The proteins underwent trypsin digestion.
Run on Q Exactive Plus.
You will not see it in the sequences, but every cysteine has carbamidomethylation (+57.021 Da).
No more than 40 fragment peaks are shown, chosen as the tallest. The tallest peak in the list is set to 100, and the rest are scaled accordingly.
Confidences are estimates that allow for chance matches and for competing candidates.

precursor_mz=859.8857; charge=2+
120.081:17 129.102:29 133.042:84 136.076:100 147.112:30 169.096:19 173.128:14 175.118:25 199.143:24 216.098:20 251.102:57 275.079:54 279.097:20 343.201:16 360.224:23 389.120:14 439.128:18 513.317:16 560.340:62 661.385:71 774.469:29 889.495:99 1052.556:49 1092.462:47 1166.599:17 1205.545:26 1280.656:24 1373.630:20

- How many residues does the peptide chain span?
  The peptide has 14 residues.

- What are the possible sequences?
  DYCNNYDLTSLNVK, probability 0.99

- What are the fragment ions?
  y1-H2O 129.102
immonium C(cam) 133.042
immonium Y 136.076
y1 147.112
a2 251.102
internal CN 275.079
b2 279.097
y3 360.224
internal CNN 389.120
b3 439.128
y5 560.340
y6 661.385
y7 774.469
y8 889.495
y9 1052.556
y10 1166.599

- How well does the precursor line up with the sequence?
  Using the theoretical m/z of 859.8882, one obtains an error of -2.9 ppm.